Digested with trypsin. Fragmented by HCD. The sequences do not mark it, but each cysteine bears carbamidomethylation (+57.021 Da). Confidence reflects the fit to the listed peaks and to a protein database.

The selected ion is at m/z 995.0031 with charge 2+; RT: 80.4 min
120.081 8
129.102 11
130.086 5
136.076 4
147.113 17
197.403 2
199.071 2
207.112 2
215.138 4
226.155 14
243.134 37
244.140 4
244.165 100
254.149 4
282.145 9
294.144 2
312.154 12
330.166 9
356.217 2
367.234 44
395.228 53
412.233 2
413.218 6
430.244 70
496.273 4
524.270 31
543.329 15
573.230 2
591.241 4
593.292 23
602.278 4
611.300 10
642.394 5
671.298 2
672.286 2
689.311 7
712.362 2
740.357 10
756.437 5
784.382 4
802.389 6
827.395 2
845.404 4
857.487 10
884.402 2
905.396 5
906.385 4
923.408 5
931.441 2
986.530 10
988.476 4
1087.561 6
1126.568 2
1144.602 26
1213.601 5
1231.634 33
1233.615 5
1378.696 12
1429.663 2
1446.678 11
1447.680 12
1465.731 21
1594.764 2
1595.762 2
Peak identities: 120.081 = imm F, 129.102 = y1-18, 130.086 = y1-17, 147.113 = y1, 215.138 = internal-LE-28, 226.155 = y2-18, 243.134 = internal-LE, 244.165 = y2, 254.149 = a3, 282.145 = b3, 312.154 = internal-LES-18, 330.166 = internal-LES, 356.217 = internal-ILE, 367.234 = a4, 395.228 = b4, 412.233 = y3-18, 413.218 = y3-17, 430.244 = y3, 496.273 = a5, 524.270 = b5, 543.329 = y4, 593.292 = b6-18, 611.300 = b6, 642.394 = y5, 740.357 = b7-18, 756.437 = y6, 827.395 = b8-18, 845.404 = b8, 857.487 = y7, 986.530 = y8, 1144.602 = y10, 1231.634 = y11, 1378.696 = y12, 1446.678 = b14, 1447.680 = b14 isotope, 1465.731 = y13, 1594.764 = y14, 1595.762 = y14 isotope
Candidate: [Gln->pyro-Glu]-QGILESFSGTETNVIWPK
Certainty: 99%
Close rivals: none close
Modifications: cyclisation to pyroglutamate on the N-terminus
Formula: C91H137N21O29
Monoisotopic mass: 1987.9891 Da
Measured neutral mass: 1987.992 Da
Order not shown by the fragments: Q1-I3, G9-T10